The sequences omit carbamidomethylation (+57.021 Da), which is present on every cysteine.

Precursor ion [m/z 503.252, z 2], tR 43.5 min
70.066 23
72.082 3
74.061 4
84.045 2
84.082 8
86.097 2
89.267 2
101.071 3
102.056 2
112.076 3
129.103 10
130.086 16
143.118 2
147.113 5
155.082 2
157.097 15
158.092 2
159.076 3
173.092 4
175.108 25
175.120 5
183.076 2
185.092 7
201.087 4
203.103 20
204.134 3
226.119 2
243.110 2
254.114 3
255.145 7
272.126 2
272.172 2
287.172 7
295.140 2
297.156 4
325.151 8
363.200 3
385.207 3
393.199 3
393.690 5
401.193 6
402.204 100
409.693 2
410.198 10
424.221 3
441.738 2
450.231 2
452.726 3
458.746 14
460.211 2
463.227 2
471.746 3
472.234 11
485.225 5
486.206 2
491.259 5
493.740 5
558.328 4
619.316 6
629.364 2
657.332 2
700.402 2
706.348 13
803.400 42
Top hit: TTPSQQSTR - 99%
Molecular formula: C39H68N14O17
Matched intensity: 57%
Backbone bonds with an ion: 7 of 8
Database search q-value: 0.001
Precursor neutral mass: 1004.489 Da
Annotation:
70.066 23 immonium P
72.082 3 ?
74.061 4 a1
84.045 2 immonium Q-NH3
84.082 8 ?
86.097 2 ?
89.267 2 ?
101.071 3 immonium Q
102.056 2 ?
112.076 3 ?
129.103 10 ?
130.086 16 ?
143.118 2 ?
147.113 5 ?
155.082 2 ?
157.097 15 ?
158.092 2 y1-NH3
159.076 3 ?
173.092 4 ?
175.108 25 a2
175.120 5 y1
183.076 2 ?
185.092 7 b2-H2O
201.087 4 ?
203.103 20 b2
204.134 3 ?
226.119 2 ?
243.110 2 ?
254.114 3 ?
255.145 7 ?
272.126 2 ?
272.172 2 ?
287.172 7 ?
295.140 2 ?
297.156 4 ?
325.151 8 ?
363.200 3 y3
385.207 3 ?
393.199 3 y7-H2O(2+)
393.690 5 y7-NH3(2+)
401.193 6 ?
402.204 100 y7(2+)
409.693 2 ?
410.198 10 ?
424.221 3 ?
441.738 2 ?
450.231 2 ?
452.726 3 y8(2+)
458.746 14 ?
460.211 2 ?
463.227 2 ?
471.746 3 ?
472.234 11 ?
485.225 5 ?
486.206 2 ?
491.259 5 y4
493.740 5 ?
558.328 4 ?
619.316 6 y5
629.364 2 ?
657.332 2 ?
700.402 2 ?
706.348 13 y6
803.400 42 y7

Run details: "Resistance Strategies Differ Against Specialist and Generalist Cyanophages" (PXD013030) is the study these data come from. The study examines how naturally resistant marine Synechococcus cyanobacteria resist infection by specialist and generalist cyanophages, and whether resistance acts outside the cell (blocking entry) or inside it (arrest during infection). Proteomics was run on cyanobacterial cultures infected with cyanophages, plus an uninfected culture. Sample conditions: organism: Synechococcus; treatment: cyanophage infection. Digestion: trypsin. Fragmentation by HCD; spectra measured on Q Exactive.